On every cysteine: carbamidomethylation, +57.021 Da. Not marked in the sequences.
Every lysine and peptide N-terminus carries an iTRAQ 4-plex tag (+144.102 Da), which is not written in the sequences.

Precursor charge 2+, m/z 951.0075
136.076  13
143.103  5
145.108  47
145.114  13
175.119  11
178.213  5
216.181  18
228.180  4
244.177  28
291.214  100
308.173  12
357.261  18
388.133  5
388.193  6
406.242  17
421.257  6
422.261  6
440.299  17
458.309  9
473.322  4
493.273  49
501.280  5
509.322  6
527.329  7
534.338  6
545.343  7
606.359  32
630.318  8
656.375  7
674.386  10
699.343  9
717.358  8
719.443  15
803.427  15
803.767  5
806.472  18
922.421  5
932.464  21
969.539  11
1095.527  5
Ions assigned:
* 136.076 = immonium Y
* 145.108 = tag ion
* 216.181 = a1
* 244.177 = b1
* 291.214 = y1
* 357.261 = b2
* 388.133 = int. EEE
* 406.242 = y2
* 440.299 = b3-18
* 458.309 = b3
* 493.273 = y3
* 527.329 = b4-18
* 545.343 = b4
* 606.359 = y4
* 656.375 = b5-18
* 674.386 = b5
* 719.443 = y5
* 803.427 = b6
* 806.472 = y6
* 932.464 = b7
* 969.539 = y7
* 1095.527 = b8
Interpretation: VLTSEEEYSLLSDK
Confidence: 99%
Formula: C78[13C]6H137N17[15N]2O30; Calculated monoisotopic mass: 1899.9921 Da; Share of listed intensity explained: 79%; Bonds covered: 13 of 13; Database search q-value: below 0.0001; Taxon: Mus musculus; Precursor neutral mass: 1900.000 Da; Order not shown by the fragments: none

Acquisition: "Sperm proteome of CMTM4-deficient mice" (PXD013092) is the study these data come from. The analysed material came from Mus musculus. The sample: material: sperm; itraq mix: Cmtm4 knockout and wild type. The proteins underwent trypsin digestion. Instrument of acquisition: Q Exactive.